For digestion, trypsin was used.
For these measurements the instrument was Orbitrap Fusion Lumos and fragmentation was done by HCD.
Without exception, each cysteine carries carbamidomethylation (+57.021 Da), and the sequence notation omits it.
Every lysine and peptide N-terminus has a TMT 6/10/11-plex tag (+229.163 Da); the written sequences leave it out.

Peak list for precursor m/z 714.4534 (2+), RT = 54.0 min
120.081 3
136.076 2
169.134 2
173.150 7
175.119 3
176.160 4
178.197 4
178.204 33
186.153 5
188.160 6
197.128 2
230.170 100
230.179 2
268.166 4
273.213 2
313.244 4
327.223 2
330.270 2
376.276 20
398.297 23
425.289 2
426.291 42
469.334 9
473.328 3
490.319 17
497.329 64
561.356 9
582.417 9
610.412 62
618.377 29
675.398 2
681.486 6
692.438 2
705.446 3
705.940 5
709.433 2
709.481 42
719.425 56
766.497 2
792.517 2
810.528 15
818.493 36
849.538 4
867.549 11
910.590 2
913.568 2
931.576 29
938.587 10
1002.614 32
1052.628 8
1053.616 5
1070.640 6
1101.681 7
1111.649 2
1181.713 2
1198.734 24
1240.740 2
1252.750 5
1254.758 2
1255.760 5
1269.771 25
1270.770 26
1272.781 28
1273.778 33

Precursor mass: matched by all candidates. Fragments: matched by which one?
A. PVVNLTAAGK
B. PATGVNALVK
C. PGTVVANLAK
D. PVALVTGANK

PVALVTGANK, option D.

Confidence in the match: 99%
Fragment matches:
| m/z | ion |
|---|---|
| 230.170 | tag ion |
| 497.329 | b3 |
| 610.412 | b4 |
| 719.425 | y5 |
| 709.481 | b5 |
| 426.291 | b2 |
| 818.493 | y6 |
| 1002.614 | y8 |
| 618.377 | y4 |
| 931.576 | y7 |
| 398.297 | a2 |
| 376.276 | y1 |
| 490.319 | y2 |
| 810.528 | b6 |
| 867.549 | b7 |
| 938.587 | b8 |
| 561.356 | y3 |
| 469.334 | a3 |
| 582.417 | a4 |
| 1052.628 | b9 |
| 1101.681 | y9 |
| 681.486 | a5 |
| 705.940 | precursor-17^2 |
| 849.538 | b7-18 |
| 705.446 | precursor-18^2 |
| 792.517 | b6-18 |
| 327.223 | b1 |
| 910.590 | a8 |
| 913.568 | y7-18 |